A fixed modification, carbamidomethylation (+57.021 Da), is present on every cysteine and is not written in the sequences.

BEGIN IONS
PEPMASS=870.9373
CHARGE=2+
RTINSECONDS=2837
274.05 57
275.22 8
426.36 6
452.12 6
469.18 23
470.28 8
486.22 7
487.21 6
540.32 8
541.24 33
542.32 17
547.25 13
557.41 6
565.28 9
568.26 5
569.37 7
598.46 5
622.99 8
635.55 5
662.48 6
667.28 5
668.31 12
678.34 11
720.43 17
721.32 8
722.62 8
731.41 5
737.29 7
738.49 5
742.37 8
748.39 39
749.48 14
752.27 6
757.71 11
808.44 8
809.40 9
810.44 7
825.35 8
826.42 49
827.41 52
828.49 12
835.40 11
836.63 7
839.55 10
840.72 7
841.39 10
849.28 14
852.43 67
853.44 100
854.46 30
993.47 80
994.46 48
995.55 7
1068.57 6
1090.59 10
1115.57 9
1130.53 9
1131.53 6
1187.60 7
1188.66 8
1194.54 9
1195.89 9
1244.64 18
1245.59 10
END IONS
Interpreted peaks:
y9	993.47
b9-H2O	827.41
y9 iso1	994.46
b8	748.39
a5	469.18
y12	1244.64
a8	720.43
b8 iso1	749.48
y5	547.25
y15^2	757.71
y12 iso1	1245.59
y10	1130.53
b12	1194.54
y14^2	722.62
y12^2	622.99
y7-NH3	808.44
y7	825.35
y11	1187.60
y10 iso1	1131.53
b8-NH3	731.41
Candidate sequences:
- LLAAQGGHPAYDEATAR: 99%
Modified residues: none | Elemental formula: C75H117N23O25 | Monoisotopic mass: 1739.8591 Da | Precursor error: +0.5 ppm | Matched intensity: 38% | Bonds covered: 8 of 16 | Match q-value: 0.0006 | Cleavage: one end was not made by the enzyme | Order not fixed by the main ion series: A4-Q5, P9-A10, Y11-D12, E13-R17

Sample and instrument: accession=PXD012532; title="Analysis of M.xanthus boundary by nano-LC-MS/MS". The biological source of the sample is Myxococcus xanthus DK 1622. Proteomics of Myxococcus xanthus colony boundaries formed between wild-type DK1622 and the incompatible immunity mutant ΔMXAN_0049 on agar plates. Cells from the boundary zone are compared with cells from non-boundary interaction zones (DK1622 against DK1622 and ΔMXAN_0049 against ΔMXAN_0049), with three biological replicates each. Protein digestion was performed with trypsin. Peptides were fragmented with CID and the spectra were recorded on LTQ Orbitrap Velos. Fragment masses are of low resolution, good to about 0.5 m/z.